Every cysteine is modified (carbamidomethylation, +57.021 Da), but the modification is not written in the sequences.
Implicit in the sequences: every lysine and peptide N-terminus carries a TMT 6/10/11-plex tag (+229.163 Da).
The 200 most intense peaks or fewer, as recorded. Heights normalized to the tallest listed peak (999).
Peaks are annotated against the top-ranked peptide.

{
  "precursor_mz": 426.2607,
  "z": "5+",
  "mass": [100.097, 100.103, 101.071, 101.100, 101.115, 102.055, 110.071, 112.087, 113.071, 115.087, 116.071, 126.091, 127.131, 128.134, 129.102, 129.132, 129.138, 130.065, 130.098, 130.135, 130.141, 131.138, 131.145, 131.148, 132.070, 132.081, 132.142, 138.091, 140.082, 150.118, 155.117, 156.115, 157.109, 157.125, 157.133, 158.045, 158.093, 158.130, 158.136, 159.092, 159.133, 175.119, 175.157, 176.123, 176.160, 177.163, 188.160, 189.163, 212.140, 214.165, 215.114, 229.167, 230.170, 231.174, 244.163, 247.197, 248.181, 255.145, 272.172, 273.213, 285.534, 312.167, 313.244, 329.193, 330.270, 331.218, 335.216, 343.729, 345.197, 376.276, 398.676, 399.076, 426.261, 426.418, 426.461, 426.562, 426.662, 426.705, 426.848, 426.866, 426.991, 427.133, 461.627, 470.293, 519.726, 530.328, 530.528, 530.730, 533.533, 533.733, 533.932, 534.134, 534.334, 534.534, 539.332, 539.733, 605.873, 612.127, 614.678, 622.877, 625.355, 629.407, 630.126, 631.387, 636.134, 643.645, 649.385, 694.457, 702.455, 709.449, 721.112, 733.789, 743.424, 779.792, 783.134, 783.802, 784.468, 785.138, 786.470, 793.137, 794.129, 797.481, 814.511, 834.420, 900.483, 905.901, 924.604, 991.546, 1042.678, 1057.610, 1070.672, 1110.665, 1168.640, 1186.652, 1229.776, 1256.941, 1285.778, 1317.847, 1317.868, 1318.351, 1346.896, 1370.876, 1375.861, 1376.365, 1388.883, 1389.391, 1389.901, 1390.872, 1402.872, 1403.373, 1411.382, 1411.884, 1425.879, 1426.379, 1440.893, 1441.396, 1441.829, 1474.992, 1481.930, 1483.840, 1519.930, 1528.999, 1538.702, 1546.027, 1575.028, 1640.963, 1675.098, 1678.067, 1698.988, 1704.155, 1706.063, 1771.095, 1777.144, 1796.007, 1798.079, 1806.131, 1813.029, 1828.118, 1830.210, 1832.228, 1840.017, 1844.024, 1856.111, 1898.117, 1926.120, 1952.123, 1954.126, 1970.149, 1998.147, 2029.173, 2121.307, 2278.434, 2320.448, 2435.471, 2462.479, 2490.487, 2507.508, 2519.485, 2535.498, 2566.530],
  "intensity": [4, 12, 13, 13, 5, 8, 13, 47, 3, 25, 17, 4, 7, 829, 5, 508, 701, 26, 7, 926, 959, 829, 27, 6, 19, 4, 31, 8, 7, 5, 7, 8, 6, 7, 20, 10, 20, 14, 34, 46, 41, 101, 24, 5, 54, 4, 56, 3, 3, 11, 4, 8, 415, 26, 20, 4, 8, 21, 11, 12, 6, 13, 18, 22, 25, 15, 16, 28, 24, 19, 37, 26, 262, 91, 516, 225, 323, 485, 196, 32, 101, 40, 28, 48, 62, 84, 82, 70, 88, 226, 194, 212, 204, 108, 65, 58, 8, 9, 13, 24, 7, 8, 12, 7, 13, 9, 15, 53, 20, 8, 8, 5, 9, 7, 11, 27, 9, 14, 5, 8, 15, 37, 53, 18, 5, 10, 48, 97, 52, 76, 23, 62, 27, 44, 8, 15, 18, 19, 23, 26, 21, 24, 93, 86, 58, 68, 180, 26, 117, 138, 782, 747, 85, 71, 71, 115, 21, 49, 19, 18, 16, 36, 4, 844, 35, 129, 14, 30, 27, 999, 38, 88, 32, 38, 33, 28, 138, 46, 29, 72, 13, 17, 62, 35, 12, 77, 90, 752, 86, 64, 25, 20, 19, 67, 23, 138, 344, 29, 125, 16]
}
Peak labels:
175.119: y1 +R
272.172: y2 +P
329.193: y3 +G
343.729: y4(2+) +K
814.511: y5 +Q
1057.610: y7 +GW
1186.652: y8 +E
1640.963: y10 +PK
331.218: b1 +T
244.163: b2(2+) +R
1070.672: b5 +PKE
1441.829: b8 +GWQ
1856.111: b10 +KG
157.109: y1-H2O
158.093: y1-NH3
255.145: y2-NH3
312.167: y3-NH3
335.216: y4-NH3(2+)
797.481: y5-NH3
1168.640: y8-H2O
470.293: b2-NH3
924.604: b4-NH3
1110.665: b6-NH3
1042.678: a5
1828.118: a10
426.261: parent(5+)
101.071: immonium Q
102.055: immonium E
112.087: immonium R-NH3
159.092: immonium W
230.170: tag ion
127.131: tag reporter
128.134: tag reporter
129.132: tag reporter
129.138: tag reporter
130.135: tag reporter
130.141: tag reporter
131.138: tag reporter
131.145: tag reporter
131.148: tag reporter
176.123: y1 iso1
231.174: tag ion iso1
426.461: parent(5+) iso1
426.662: parent(5+) iso2
426.866: parent(5+) iso3
Interpretation: TRPKEGWQKGPR, probability 90%
Modifications: only the fixed ones | Molecular formula: C87[13C]12H162N25[15N]3O23 | Calculated monoisotopic mass: 2126.2681 Da | Error: -0.5 ppm | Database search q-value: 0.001 | Species: Homo sapiens | Precursor neutral mass: 2126.267 Da

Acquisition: Organism of origin: Homo sapiens. For digestion, trypsin was used. Analysis was carried out on Q Exactive HF-X. These are deconvoluted peaks, so an ion of higher charge, the precursor included, can appear at its 1+ m/z.